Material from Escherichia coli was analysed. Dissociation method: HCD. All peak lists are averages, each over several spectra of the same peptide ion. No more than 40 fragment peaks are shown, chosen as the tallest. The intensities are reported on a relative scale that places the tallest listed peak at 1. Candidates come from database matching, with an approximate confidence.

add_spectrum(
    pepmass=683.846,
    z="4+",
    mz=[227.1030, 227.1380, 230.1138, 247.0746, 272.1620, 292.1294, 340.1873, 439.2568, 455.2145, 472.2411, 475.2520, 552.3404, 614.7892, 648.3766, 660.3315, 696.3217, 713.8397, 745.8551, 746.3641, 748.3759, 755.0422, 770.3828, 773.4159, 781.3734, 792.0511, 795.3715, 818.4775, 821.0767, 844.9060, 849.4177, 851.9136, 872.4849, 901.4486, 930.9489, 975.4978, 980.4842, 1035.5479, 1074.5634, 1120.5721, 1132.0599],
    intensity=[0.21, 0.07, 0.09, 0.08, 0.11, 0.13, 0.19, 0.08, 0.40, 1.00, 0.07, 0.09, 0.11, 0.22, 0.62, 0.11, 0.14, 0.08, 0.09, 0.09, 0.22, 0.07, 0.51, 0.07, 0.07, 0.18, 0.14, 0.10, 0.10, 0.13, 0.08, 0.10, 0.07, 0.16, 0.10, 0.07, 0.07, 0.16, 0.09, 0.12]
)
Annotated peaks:
- b3, 272.1620
- y4, 475.2520
- y6, 660.3315
- int. PHEIRN[+0.9840], 748.3759
- y19^3, 755.0422
- y7, 773.4159
- y21^3, 821.0767
- b15^2, 849.4177
- y8, 872.4849
- b16^2, 930.9489
- b17^2, 980.4842
- y9, 1035.5479
- y19^2, 1132.0599
Ranked matches:
* SALPTPHEIRN[+0.9840]HLDDYVIGQEQAK [90%]
Chemical formula: C119H186N34O40
Calculated mass: 2731.3566 Da
Explained intensity: 36%
Bonds covered: 7 of 23
Source protein: ATP-dependent Clp protease ATP-binding subunit ClpX (clpX, P0A6H1)
Order not shown by the fragments: S1-L3, P4-T5, P6-D15, G19-Q20, E21-K24